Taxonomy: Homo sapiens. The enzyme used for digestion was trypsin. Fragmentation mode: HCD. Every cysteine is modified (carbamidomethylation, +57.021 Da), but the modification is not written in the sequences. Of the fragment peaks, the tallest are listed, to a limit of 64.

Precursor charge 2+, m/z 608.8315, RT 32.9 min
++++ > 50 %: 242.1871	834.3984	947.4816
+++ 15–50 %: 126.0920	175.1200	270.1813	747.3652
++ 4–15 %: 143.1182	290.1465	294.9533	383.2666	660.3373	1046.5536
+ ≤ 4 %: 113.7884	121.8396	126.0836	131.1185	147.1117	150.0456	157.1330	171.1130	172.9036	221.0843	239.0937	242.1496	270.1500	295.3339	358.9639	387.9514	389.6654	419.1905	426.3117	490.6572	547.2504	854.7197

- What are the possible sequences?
  (ac)-KVISSLQEDR
Posterior probability: 0.98

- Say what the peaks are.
  a2: 242.1871
y8: 947.4816
y7: 834.3984
b2: 270.1813
y1: 175.1200
y6: 747.3652
a1: 143.1182
y9: 1046.5536
b3: 383.2666
y2: 290.1465
y5: 660.3373
y3: 419.1905
int(LQ): 242.1496
y4: 547.2504
b1: 171.1130

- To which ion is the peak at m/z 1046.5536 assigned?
  m/z 1046.5536 is labelled y9, which refers to the last 9 residues (VISSLQEDR), charge 1+.

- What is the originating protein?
  High affinity immunoglobulin gamma Fc receptor I (FCGR1A, P12314), residues 336 to 345 (not unique: other genes encoding it, 1).

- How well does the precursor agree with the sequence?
  Theory gives m/z 608.8302; the error is then +2.1 ppm.

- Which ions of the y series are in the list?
  y1, y2, y3, y4, y5, y6, y7, y8 and y9.